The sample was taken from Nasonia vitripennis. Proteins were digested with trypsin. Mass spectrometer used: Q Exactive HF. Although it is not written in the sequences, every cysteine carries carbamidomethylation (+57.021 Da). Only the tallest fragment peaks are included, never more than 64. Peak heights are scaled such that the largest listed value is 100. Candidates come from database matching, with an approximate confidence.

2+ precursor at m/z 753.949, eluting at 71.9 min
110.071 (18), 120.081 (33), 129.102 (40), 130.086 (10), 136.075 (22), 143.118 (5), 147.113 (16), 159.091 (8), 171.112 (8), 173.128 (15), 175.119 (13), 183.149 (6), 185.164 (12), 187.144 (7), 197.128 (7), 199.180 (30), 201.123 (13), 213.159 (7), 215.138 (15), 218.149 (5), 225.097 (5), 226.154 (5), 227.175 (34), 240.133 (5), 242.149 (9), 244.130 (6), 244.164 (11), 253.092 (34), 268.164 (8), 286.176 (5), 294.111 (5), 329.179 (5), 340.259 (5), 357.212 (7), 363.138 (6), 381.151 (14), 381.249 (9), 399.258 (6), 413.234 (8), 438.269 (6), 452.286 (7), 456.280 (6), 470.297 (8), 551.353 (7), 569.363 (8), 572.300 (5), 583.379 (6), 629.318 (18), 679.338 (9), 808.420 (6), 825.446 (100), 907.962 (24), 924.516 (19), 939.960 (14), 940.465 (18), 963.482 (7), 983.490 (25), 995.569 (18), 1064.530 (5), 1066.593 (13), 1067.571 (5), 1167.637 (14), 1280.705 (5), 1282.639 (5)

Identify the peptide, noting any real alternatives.
  LLLTAAVPVGPDNVK | almost certain

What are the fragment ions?
129.102 is y1-H2O | 130.086 is y1-NH3 | 147.113 is y1 | 199.180 is a2 | 227.175 is b2 | 242.149 is internal AAV | 244.130 is internal TAA | 268.164 is internal AVP | 286.176 is internal LTA | 340.259 is b3 | 357.212 is internal LTAA | 399.258 is internal LLTA | 413.234 is y8++ | 572.300 is y5 | 583.379 is b6 | 629.318 is y6 | 808.420 is y8-NH3 | 825.446 is y8 | 924.516 is y9 | 1066.593 is y11 | 1167.637 is y12 | 1280.705 is y13

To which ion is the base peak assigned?
That's y8 at m/z 825.446, in other words the last 8 residues (PVGPDNVK), charge 1+.